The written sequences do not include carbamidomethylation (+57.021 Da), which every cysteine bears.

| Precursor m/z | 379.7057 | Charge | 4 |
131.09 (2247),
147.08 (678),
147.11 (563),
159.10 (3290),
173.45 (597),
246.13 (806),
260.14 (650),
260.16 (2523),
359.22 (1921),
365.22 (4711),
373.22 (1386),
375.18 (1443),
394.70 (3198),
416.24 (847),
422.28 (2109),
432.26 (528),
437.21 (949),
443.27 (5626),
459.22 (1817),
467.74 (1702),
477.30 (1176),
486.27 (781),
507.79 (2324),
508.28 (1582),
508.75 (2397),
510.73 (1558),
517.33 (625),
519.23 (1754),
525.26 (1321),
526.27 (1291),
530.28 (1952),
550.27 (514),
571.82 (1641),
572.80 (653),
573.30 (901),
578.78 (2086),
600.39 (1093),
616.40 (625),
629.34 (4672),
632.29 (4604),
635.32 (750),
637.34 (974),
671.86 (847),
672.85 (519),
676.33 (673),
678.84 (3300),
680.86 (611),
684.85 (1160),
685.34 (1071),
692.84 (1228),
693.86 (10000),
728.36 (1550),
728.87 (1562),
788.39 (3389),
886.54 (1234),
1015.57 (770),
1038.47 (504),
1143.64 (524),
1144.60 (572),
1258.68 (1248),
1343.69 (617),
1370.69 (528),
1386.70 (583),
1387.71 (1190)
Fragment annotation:
* 147.11 = y_1 +K
* 517.33 = y_4 +KLE
* 616.40 = y_5 +V
* 131.09 = z_1 +K
* 260.14 = z_2 +E
* 373.22 = z_3 +L
* 600.39 = z_5 +VK
* 365.22 = z_6++ +E
* 443.27 = z_7++ +R
* 507.79 = z_8++ +E
* 571.82 = z_9++ +Q
* 260.16 = c_2 +IE
* 375.18 = c_3 +D
* 632.29 = c_5 +QE
* 788.39 = c_6 +R
* 394.70 = c_6++
* 459.22 = c_7++ +E
* 508.75 = c_8++ +V
* 1144.60 = c_9 +K
* 572.80 = c_9++
* 629.34 = c_10++ +L
* 1386.70 = c_11 +E
* 693.86 = c_11++
* 886.54 = z_7+H
* 1015.57 = z_8+H
* 1143.64 = z_9+H
* 1387.71 = z_11+H
* 573.30 = c_9++ M+1
Ranked matches:
  IEDQEREVKLEK | 99%
Mods: none
Molecular formula: C64H110N18O24
Calculated monoisotopic mass: 1514.7940 Da
Precursor error: -0.2 ppm
Matched intensity: 58%
Cleavages seen: 10 of 11
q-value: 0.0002
Precursor neutral mass: 1514.794 Da

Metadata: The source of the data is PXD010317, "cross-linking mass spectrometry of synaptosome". Biological source: Mus musculus. Protease: trypsin. MS/MS on LTQ Orbitrap Elite, fragmentation by ETD.